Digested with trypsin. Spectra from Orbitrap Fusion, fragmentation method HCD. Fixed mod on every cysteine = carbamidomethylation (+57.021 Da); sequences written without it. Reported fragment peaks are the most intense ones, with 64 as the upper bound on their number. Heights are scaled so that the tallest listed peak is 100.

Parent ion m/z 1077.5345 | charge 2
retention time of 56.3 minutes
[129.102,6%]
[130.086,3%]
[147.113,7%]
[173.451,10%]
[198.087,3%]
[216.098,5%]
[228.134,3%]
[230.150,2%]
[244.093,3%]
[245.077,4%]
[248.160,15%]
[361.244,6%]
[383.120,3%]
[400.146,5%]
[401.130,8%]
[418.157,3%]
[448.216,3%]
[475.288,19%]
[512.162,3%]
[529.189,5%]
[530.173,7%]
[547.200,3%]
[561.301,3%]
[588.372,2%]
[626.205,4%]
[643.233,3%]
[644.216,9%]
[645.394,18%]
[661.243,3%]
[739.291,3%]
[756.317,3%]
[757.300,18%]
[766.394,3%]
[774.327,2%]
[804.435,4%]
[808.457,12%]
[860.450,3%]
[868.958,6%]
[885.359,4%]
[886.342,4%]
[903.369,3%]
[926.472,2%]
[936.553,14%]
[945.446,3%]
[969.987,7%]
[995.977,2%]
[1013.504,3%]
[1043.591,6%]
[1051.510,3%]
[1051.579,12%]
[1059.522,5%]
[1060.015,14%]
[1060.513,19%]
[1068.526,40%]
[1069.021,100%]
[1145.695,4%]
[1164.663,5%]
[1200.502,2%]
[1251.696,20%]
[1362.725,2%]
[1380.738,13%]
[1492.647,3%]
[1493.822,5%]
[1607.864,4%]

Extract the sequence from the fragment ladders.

The precursor is at m/z 1077.5345, its charge is 2+, and its neutral mass is 2153.054 Da.

y ladder (C-terminus first), start = water + proton (19.018):
y1 147.113: +128.095 = K
y2 248.160: +101.047 = T
y3 361.244: +113.084 = L/I
y4 475.288: +114.044 = N
y5 588.372: +113.084 = L/I
y6 645.394: +57.022 = G
y7 808.457: +163.063 = Y
y8 936.553: +128.096 = K
y9 1051.579: +115.026 = D
y10 1164.663: +113.084 = L/I
y11 1251.696: +87.033 = S
y12 1380.738: +129.042 = E
y13 1493.822: +113.084 = L/I
y14 1607.864: +114.042 = N
Subtracting the last y ion from MH+: 546.20 = a stretch that the mass alone does not identify

b series, read from the N-terminus, beginning at a proton (1.007):
b2 216.098: +215.091 = maybe N + T, or Q + S; order not shown
b4 418.157: +202.059 = maybe A + M, or D + S; order not shown
b5 547.200: +129.043 = E
b6 661.243: +114.043 = N
b7 774.327: +113.084 = L/I
b8 903.369: +129.042 = E

These steps get as far as [215.091 Da][202.059 Da]ENLESLDKYGLNLTK, leaving the gaps open. Each L may be isoleucine.

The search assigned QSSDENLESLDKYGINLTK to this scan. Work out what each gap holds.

215.091 = QS (calculated 215.091)
202.059 = SD (calculated 202.059)
Whole peptide: calculated 2153.049 Da, measured 2153.054.

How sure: 0.99
Peaks accounted for:
129.102: y1-H2O
130.086: y1-NH3
147.113: y1
198.087: b2-H2O
216.098: b2
228.134: int. NL
230.150: y2-H2O
244.093: int. EN
245.077: int. DE
248.160: y2
361.244: y3
400.146: b4-H2O
401.130: b4-NH3
418.157: b4
448.216: int. YGIN
475.288: y4
529.189: b5-H2O
530.173: b5-NH3
547.200: b5
588.372: y5
643.233: b6-H2O
644.216: b6-NH3
645.394: y6
661.243: b6
756.317: b7-H2O
757.300: b7-NH3
774.327: b7
804.435: y14(2+)
808.457: y7
860.450: y15-NH3(2+)
868.958: y15(2+)
885.359: b8-H2O
886.342: b8-NH3
903.369: b8
926.472: y16(2+)
936.553: y8
945.446: b17-NH3(2+)
969.987: y17(2+)
1013.504: y18(2+)
1051.579: y9
1068.526: parent-H2O(2+)
1069.021: parent-NH3(2+)
1164.663: y10
1200.502: b11-H2O
1251.696: y11
1362.725: y12-H2O
1380.738: y12
1492.647: b13-NH3
1493.822: y13
1607.864: y14